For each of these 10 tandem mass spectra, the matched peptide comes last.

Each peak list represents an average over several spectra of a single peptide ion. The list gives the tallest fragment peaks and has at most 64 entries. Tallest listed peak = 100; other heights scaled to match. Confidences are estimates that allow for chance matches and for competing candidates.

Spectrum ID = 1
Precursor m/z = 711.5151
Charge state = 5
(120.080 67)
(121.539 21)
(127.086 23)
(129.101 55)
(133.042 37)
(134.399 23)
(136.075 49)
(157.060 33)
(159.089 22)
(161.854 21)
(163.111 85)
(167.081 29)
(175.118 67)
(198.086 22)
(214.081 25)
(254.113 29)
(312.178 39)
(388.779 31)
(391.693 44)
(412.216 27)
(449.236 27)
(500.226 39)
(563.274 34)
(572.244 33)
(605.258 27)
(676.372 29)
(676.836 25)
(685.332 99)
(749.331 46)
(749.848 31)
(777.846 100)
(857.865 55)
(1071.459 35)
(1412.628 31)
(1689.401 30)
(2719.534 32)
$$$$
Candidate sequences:
1. SPVQC[+57.0215]LPPASSGC[+57.0215]APSSGVC[+57.0215]GPSSEGGC[+57.0215]FLNHHR (fairly high, 90%)
Formula: C145H225N47O50S4; Backbone bonds with an ion: 13 of 33; Residues whose order the peaks leave open: S1-Q4, P7-A14, P15-G18, P22-F29
Ions assigned: 175.118 = y(1), 312.178 = y(2), 449.236 = y(3), 563.274 = y(4), 676.372 = y(5), 749.331 = y(13)++, 777.846 = y(14)++, 857.865 = y(15)++, 605.258 = y(16)+++, 1071.459 = y(20)++, 412.216 = b(4), 572.244 = b(5), 685.332 = b(6), 1412.628 = b(14), 167.081 = b(2)-H2O, 120.080 = F immonium, 133.042 = C(cam) immonium

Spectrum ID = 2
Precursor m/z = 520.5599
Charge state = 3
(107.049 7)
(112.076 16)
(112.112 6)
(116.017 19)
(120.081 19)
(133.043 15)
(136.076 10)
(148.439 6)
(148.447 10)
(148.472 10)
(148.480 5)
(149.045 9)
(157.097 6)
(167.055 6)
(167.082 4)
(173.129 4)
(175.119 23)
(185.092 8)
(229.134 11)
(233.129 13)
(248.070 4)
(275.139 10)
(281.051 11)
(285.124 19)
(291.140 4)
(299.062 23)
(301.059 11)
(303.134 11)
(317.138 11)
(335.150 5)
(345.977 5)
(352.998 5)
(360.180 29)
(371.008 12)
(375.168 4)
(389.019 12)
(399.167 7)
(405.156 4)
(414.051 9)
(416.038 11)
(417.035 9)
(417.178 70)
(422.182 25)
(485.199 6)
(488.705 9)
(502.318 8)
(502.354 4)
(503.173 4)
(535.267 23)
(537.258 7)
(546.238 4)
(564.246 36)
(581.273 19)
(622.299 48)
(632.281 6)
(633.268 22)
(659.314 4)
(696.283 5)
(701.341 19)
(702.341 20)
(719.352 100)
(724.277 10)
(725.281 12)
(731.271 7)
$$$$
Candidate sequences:
1. [+42.0106]-MSYSC[+57.0215]GLPSLSC[+57.0215]R (high, 99%)
Formula: C63H102N18O22S3; Backbone bonds with an ion: 6 of 12; Residues whose order the peaks leave open: M1-L7
Ions assigned: 175.119 = y(1), 335.150 = y(2), 422.182 = y(3), 535.267 = y(4), 622.299 = y(5), 719.352 = y(6), 360.180 = y(6)++, 317.138 = y(2)-H2O, 405.156 = y(3)-NH3, 701.341 = y(6)-H2O, 133.043 = C(cam) immonium, 136.076 = Y immonium

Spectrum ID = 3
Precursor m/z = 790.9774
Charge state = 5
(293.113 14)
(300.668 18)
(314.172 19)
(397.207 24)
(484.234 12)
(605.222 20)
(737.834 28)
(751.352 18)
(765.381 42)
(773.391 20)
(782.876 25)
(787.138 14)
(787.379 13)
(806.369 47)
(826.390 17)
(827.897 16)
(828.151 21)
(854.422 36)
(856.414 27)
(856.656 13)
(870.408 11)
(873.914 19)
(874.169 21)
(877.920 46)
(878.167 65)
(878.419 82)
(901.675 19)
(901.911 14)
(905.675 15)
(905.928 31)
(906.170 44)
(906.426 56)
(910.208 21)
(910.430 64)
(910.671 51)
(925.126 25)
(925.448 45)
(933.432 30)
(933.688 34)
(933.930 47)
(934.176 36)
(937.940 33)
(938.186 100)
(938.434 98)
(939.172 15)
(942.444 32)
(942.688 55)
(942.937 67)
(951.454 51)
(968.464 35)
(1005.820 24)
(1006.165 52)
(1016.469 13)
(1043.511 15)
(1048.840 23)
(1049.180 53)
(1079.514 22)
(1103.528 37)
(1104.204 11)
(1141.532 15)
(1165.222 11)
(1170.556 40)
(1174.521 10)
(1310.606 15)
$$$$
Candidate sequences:
1. ALEESNYELEGKIKEWYEKHGNSHQGEPRDYSK (fairly high, 90%)
Formula: C173H256N48O59; Backbone bonds with an ion: 12 of 32; Residues whose order the peaks leave open: A1-E3, E4-Y7, L9-E10, G11-W16, Y17-E18, G21-H24, G26-E27, P28-D30, Y31-K33
Ions assigned: 397.207 = y(3), 765.381 = y(6), 951.454 = y(8), 1079.514 = y(9), 737.834 = y(13)++, 806.369 = y(14)++, 870.408 = y(15)++, 1016.469 = y(17)++, 925.126 = y(23)+++, 1005.820 = y(25)+++, 1048.840 = y(26)+++, 314.172 = b(3), 1170.556 = b(19)++, 826.390 = b(20)+++, 933.432 = y(8)-H2O, 787.379 = precursor-H2O^5, 925.448 = y(23)+++ 13C, 1006.165 = y(25)+++ 13C, 1049.180 = y(26)+++ 13C

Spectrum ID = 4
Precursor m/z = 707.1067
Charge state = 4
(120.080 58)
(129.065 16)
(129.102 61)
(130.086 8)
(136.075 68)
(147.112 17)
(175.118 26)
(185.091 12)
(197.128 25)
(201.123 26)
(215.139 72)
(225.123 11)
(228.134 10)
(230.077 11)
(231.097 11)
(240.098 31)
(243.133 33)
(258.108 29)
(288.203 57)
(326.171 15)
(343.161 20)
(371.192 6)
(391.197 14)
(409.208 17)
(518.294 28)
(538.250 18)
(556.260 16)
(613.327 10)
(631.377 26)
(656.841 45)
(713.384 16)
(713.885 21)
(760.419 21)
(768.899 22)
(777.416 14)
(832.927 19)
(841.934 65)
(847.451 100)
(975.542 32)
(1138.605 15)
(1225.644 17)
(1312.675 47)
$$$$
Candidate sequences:
1. ELTTEIDNNIEQISSYKSEITELR (high, 99%)
Formula: C120H197N31O47; Backbone bonds with an ion: 14 of 23; Residues whose order the peaks leave open: E1-L2, T3-I10, T21-E22
Ions assigned: 175.118 = y(1), 288.203 = y(2), 518.294 = y(4), 631.377 = y(5), 760.419 = y(6), 847.451 = y(7), 975.542 = y(8), 1138.605 = y(9), 1225.644 = y(10), 613.327 = y(10)++, 1312.675 = y(11), 656.841 = y(11)++, 713.384 = y(12)++, 777.416 = y(13)++, 841.934 = y(14)++, 243.133 = b(2), 768.899 = y(13)-NH3++, 832.927 = y(14)-H2O++, 225.123 = b(2)-H2O, 326.171 = b(3)-H2O, 556.260 = b(5)-H2O, 215.139 = a(2), 201.123 = int. IS, 228.134 = int. NI, 230.077 = int. DN, 231.097 = int. TE, 240.098 = int. EQ-H2O, 258.108 = int. EQ, 343.161 = int. IDN, 371.192 = int. IEQ, 136.075 = Y immonium, 713.885 = y(12)++ 13C

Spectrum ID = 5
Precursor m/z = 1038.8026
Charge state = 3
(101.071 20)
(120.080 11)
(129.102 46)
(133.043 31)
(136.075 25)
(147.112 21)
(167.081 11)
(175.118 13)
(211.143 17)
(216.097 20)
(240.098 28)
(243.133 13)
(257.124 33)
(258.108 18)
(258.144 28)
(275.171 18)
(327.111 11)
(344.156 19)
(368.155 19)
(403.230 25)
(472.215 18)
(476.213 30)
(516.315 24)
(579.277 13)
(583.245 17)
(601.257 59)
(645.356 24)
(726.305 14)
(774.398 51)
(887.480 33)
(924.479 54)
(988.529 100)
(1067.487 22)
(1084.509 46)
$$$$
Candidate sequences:
1. SKC[+57.0215]HESTVC[+57.0215]PDYQSYFHTIEELQQK (fairly high, 90%)
Formula: C134H200N36O46S2; Backbone bonds with an ion: 8 of 24; Residues whose order the peaks leave open: S1-H17
Ions assigned: 147.112 = y(1), 275.171 = y(2), 403.230 = y(3), 516.315 = y(4), 645.356 = y(5), 774.398 = y(6), 887.480 = y(7), 988.529 = y(8), 129.102 = y(1)-H2O, 258.144 = y(2)-NH3, 216.097 = int. QS, 243.133 = int. IE, 257.124 = int. QQ, 101.071 = Q immonium, 120.080 = F immonium, 133.043 = C(cam) immonium, 136.075 = Y immonium

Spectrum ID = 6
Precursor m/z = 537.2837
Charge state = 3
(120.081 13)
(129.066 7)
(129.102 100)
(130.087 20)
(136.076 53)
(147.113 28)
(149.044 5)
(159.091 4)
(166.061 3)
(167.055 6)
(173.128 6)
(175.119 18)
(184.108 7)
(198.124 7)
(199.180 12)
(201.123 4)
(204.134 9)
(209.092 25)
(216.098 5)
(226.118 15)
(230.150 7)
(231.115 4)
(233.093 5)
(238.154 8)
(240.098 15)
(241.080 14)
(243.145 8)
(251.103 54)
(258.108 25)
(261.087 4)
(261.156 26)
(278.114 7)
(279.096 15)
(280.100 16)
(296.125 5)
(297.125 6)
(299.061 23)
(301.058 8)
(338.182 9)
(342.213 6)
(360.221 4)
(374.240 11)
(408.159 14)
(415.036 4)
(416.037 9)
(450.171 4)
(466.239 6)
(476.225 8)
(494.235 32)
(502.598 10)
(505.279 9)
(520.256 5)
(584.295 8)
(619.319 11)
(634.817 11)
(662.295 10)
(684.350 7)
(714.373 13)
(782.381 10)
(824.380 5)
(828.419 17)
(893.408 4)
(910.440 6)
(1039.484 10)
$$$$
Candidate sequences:
1. NKVTKEQYNMLGGK (high, 99%)
Formula: C69H116N20O22S; Backbone bonds with an ion: 12 of 13; Residues whose order the peaks leave open: N1-K2
Ions assigned: 147.113 = y(1), 204.134 = y(2), 261.156 = y(3), 374.240 = y(4), 505.279 = y(5), 619.319 = y(6), 782.381 = y(7), 910.440 = y(8), 1039.484 = y(9), 584.295 = y(10)++, 634.817 = y(11)++, 684.350 = y(12)++, 243.145 = b(2), 342.213 = b(3), 129.102 = y(1)-H2O, 130.087 = y(1)-NH3, 893.408 = y(8)-NH3, 226.118 = b(2)-NH3, 136.076 = Y immonium

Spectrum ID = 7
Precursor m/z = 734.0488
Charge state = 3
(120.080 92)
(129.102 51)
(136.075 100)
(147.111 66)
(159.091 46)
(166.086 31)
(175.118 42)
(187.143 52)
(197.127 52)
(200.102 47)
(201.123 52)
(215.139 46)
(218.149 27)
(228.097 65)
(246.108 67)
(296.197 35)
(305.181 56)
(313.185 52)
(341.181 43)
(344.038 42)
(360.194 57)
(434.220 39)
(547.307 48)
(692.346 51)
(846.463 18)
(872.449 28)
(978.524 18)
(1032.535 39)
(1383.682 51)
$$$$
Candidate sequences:
1. SGTLVM[+15.9949]IVHDVADIWLESAK (fairly high, 90%)
Formula: C98H158N24O31S; Backbone bonds with an ion: 9 of 19; Residues whose order the peaks leave open: S1-T3, L4-V8, H9-V11, A12-D13, I14-W15
Ions assigned: 147.111 = y(1), 218.149 = y(2), 305.181 = y(3), 434.220 = y(4), 547.307 = y(5), 846.463 = y(7), 1032.535 = y(9), 1383.682 = y(12), 692.346 = y(12)++, 246.108 = b(3), 129.102 = y(1)-H2O, 201.123 = y(2)-NH3, 228.097 = b(3)-H2O, 341.181 = b(4)-H2O, 187.143 = int. TL-CO, 197.127 = int. TL-H2O, 215.139 = int. TL, 360.194 = int. LVM[+15.9949], 159.091 = W immonium

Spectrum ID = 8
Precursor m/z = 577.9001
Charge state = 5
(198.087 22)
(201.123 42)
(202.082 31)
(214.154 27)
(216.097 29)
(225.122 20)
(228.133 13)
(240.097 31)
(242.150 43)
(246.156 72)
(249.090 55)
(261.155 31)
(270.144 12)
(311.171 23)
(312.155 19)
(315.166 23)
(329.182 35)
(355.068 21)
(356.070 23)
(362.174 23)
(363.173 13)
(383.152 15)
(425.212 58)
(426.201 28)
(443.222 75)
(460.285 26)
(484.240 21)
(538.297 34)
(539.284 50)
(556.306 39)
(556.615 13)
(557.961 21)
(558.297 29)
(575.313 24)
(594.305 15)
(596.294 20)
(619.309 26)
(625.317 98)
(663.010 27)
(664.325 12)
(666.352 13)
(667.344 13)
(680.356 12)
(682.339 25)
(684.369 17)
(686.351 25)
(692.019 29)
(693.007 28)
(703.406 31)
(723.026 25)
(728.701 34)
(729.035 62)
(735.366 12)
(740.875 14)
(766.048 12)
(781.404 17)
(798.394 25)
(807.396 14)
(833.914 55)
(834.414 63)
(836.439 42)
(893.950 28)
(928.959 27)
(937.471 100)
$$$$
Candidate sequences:
1. QISNLQQSISDAEQRGENALKDAKNK (high, 99%)
Formula: C118H201N39O45; Backbone bonds with an ion: 14 of 25; Residues whose order the peaks leave open: Q1-I2, A12-L20, A23-K24, N25-K26
Ions assigned: 261.155 = y(2), 460.285 = y(4), 575.313 = y(5), 703.406 = y(6), 836.439 = y(15)++, 557.961 = y(15)+++, 893.950 = y(16)++, 596.294 = y(16)+++, 937.471 = y(17)++, 625.317 = y(17)+++, 663.010 = y(18)+++, 692.019 = y(19)+++, 242.150 = b(2), 329.182 = b(3), 443.222 = b(4), 556.306 = b(5), 684.369 = b(6), 928.959 = y(17)-NH3++, 225.122 = b(2)-NH3, 311.171 = b(3)-H2O, 312.155 = b(3)-NH3, 425.212 = b(4)-H2O, 426.201 = b(4)-NH3, 538.297 = b(5)-H2O, 539.284 = b(5)-NH3, 666.352 = b(6)-H2O, 667.344 = b(6)-NH3, 214.154 = a(2), 198.087 = int. QS-H2O, 201.123 = int. IS, 202.082 = int. SN, 216.097 = int. QS, 228.133 = int. NL, 315.166 = int. ISN, 558.297 = y(15)+++ 13C

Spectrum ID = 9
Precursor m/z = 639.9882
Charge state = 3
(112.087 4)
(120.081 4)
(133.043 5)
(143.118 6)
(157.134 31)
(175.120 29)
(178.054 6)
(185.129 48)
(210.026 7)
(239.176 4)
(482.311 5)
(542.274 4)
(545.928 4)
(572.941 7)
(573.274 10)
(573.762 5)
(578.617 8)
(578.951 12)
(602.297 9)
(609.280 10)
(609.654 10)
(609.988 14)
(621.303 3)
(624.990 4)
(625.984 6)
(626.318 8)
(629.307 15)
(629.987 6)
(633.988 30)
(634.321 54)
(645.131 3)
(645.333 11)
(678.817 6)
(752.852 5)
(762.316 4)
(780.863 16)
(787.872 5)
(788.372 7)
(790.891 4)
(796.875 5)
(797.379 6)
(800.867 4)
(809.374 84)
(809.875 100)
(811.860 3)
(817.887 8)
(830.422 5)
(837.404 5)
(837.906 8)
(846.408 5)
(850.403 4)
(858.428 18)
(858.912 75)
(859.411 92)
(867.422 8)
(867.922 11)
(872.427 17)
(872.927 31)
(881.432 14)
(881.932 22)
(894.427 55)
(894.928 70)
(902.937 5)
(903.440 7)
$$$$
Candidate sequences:
1. IAVGGFRAGSC[+57.0215]GRSFGYR (high, 99%)
Formula: C83H128N28O23S; Backbone bonds with an ion: 9 of 17; Residues whose order the peaks leave open: G4-R7, G9-R13, F15-G16
Ions assigned: 175.120 = y(1), 542.274 = y(4), 629.307 = y(5), 573.762 = y(10)++, 609.280 = y(11)++, 817.887 = y(15)++, 867.422 = y(16)++, 578.617 = y(16)+++, 902.937 = y(17)++, 602.297 = y(17)+++, 185.129 = b(2), 645.333 = b(13)++, 790.891 = b(16)++, 872.427 = b(17)++, 678.817 = y(12)-NH3++, 780.863 = y(14)-NH3++, 809.374 = y(15)-NH3++, 858.912 = y(16)-NH3++, 894.427 = y(17)-NH3++, 157.134 = a(2), 633.988 = precursor-H2O+++, 634.321 = precursor-NH3+++, 112.087 = R-NH3 immonium, 120.081 = F immonium, 133.043 = C(cam) immonium, 578.951 = y(16)+++ 13C, 809.875 = y(15)-NH3++ 13C, 859.411 = y(16)-NH3++ 13C, 867.922 = y(16)++ 13C, 872.927 = b(17)++ 13C, 894.928 = y(17)-NH3++ 13C, 903.440 = y(17)++ 13C

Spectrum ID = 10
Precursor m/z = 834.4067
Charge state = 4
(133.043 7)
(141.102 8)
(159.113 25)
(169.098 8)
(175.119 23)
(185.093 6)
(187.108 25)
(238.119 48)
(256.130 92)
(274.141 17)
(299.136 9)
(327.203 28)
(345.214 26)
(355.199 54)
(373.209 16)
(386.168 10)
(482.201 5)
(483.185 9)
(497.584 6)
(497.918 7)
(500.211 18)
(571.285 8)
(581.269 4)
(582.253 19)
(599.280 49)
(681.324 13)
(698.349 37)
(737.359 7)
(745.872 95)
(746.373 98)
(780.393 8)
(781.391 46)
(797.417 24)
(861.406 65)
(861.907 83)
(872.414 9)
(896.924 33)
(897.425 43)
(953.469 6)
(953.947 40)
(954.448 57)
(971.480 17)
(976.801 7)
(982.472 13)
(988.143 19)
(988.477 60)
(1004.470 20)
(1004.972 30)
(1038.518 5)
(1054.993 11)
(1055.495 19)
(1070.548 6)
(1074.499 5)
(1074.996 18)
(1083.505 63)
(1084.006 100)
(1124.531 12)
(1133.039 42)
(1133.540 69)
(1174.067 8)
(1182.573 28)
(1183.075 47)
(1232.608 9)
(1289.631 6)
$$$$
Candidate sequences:
1. VSSVPSNSNVVVGTTNAC[+57.0215]APSARVGVC[+57.0215]GGSC[+57.0215]KR (fairly high, 90%)
Formula: C133H228N46O48S3; Backbone bonds with an ion: 15 of 32; Residues whose order the peaks leave open: V1-S2, P5-N9, P20-K32
Ions assigned: 175.119 = y(1), 745.872 = y(14)++, 497.584 = y(14)+++, 781.391 = y(15)++, 861.406 = y(16)++, 896.924 = y(17)++, 953.947 = y(18)++, 1004.470 = y(19)++, 1054.993 = y(20)++, 1083.505 = y(21)++, 1133.039 = y(22)++, 1182.573 = y(23)++, 988.143 = y(29)+++, 187.108 = b(2), 274.141 = b(3), 373.209 = b(4), 872.414 = b(9), 971.480 = b(10), 1070.548 = b(11), 1289.631 = y(12)-NH3, 737.359 = y(14)-NH3++, 1074.499 = y(21)-H2O++, 1074.996 = y(21)-NH3++, 1124.531 = y(22)-NH3++, 1174.067 = y(23)-NH3++, 169.098 = b(2)-H2O, 256.130 = b(3)-H2O, 355.199 = b(4)-H2O, 953.469 = b(10)-H2O, 954.448 = b(10)-NH3, 159.113 = a(2), 345.214 = a(4), 185.093 = int. PS, 299.136 = int. PSN, 386.168 = int. PSNS, 500.211 = int. PSNSN, 599.280 = int. PSNSNV, 133.043 = C(cam) immonium, 497.918 = y(14)+++ 13C, 746.373 = y(14)++ 13C, 861.907 = y(16)++ 13C, 897.425 = y(17)++ 13C, 988.477 = y(29)+++ 13C, 1004.972 = y(19)++ 13C, 1055.495 = y(20)++ 13C, 1084.006 = y(21)++ 13C, 1133.540 = y(22)++ 13C, 1183.075 = y(23)++ 13C

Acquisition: The sample analysed here came from Homo sapiens. Fragmentation technique: HCD.